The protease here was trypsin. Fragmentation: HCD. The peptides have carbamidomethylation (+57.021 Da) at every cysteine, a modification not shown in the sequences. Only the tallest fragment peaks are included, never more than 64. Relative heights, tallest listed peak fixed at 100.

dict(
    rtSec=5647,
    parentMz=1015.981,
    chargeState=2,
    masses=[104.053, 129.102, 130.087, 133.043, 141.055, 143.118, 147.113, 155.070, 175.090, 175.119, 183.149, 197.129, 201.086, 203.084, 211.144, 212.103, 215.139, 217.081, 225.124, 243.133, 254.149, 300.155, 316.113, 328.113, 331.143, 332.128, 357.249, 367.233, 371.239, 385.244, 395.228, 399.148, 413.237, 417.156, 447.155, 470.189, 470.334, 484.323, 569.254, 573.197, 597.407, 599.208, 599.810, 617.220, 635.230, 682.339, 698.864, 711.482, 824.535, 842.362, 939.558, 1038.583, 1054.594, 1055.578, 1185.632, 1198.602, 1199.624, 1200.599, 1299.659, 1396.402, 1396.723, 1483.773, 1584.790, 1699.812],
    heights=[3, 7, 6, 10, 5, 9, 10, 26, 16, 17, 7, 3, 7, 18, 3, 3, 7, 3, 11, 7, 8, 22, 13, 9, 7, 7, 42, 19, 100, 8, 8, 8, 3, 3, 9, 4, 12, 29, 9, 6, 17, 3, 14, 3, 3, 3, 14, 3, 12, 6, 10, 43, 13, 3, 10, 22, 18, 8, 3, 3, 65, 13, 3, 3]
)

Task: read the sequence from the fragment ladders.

Precursor record: m/z 1015.981 | charge 2+ | neutral mass 2029.947 Da.

From the C-terminus, the y series, with water plus one proton (19.018) as its origin:
y1 175.119: +156.101 = R
y3 371.239: +196.120 = a mass that would fit P + V
y4 484.323: +113.084 = L/I
y5 597.407: +113.084 = L/I
y7 824.535: +227.128 = a mass that would fit A + R, or L/I + N, or Q + V
y8 939.558: +115.023 = D
y9 1054.594: +115.036 = a mass that would fit D
y10 1185.632: +131.038 = M
y11 1299.659: +114.027 = N
y12 1396.723: +97.064 = P
y13 1483.773: +87.050 = S
From the final y ion to the full peptide (MH+): 547.18 = an unassigned stretch

The b series goes from the N-terminus, and its starting value is a proton (1.007):
b2 203.084: +202.077 = a mass that would fit A + M, or D + S, or T + T
b3 332.128: +129.044 = E
b4 447.155: +115.027 = D
b6 635.230: +188.075 = a mass that would fit G + M, or S + T

b 447.155 plus y 1483.773 differs from the neutral mass plus two protons by 101.03 = T

The steps fix [gap 202.077]EDTSPNM[gap 115.036]D[gap 227.128]LL[gap 196.120]R, where a mass stands for residues that they leave open. L = Leu or Ile.

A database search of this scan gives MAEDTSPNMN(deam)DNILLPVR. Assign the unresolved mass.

202.077 Da is MA, whose residues add up to 202.078.
115.036 Da is N(deam), whose residues add up to 115.027.
227.128 Da is NI, whose residues add up to 227.127.
196.120 Da is PV, whose residues add up to 196.121.
Calculated mass 2029.945 Da; observed 2029.947 Da.

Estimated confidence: high, 99%
Ions assigned: 104.05 imm. M, 175.09 a(2), 175.12 y(1), 183.15 internal LP-CO, 197.13 internal PV, 201.09 internal AE, 203.08 b(2), 211.14 internal LP, 212.10 internal PN, 217.08 internal DT, 316.11 internal AED, 332.13 b(3), 371.24 y(3), 447.16 b(4), 484.32 y(4), 573.20 internal PNMN(deam)D, 597.41 y(5), 617.22 b(6)-H2O, 635.23 b(6), 698.86 y(12)++, 824.54 y(7), 939.56 y(8), 1054.59 y(9), 1185.63 y(10), 1299.66 y(11), 1396.72 y(12), 1483.77 y(13), 1584.79 y(14), 1699.81 y(15)